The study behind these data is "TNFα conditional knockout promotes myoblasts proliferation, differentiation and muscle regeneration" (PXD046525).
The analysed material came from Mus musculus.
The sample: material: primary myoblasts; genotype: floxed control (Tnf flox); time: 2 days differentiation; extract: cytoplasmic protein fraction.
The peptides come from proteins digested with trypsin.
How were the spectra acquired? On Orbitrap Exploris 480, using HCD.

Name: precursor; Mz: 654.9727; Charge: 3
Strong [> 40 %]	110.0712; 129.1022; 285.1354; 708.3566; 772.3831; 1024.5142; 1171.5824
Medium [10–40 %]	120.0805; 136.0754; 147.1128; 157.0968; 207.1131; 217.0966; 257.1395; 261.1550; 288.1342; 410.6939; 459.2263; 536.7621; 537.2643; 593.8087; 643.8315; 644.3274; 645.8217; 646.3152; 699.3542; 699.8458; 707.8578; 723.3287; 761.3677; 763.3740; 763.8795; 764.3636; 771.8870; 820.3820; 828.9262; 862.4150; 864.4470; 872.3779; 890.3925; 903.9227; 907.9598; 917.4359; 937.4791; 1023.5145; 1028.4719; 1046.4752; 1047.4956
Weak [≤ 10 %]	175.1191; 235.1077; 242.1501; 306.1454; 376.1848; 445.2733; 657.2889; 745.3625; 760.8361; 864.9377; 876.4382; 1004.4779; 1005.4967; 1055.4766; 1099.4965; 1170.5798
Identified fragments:
110.0712 immonium H
120.0805 immonium F
129.1022 a2
136.0754 immonium Y
147.1128 y1
157.0968 b2
261.1550 y2
376.1848 y3
410.6939 y7^2
459.2263 y8^2
657.2889 internal-PPPYSN[Deamidated]
723.3287 y6
820.3820 y7
903.9227 y16^2
917.4359 y8
1004.4779 y9
1028.4719 b10-H2O
1046.4752 b10
Likeliest peptide: GVSTVFHC[Carbamidomethyl]ASPPPYSN[Deamidated]NK
Confidence: probable, 85%
Alternatives: GVSTVFHC[Carbamidomethyl]ASPPPYSNN[Deamidated]K (unlikely, 5%)
Positional isomers that this scan does not fully resolve.
Share of listed intensity explained: 34%
Cleavages seen: 8 of 17
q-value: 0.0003
Protein's organism: Mus musculus
Residues the ladder does not order: G1-V2, S3-A9, P13-S15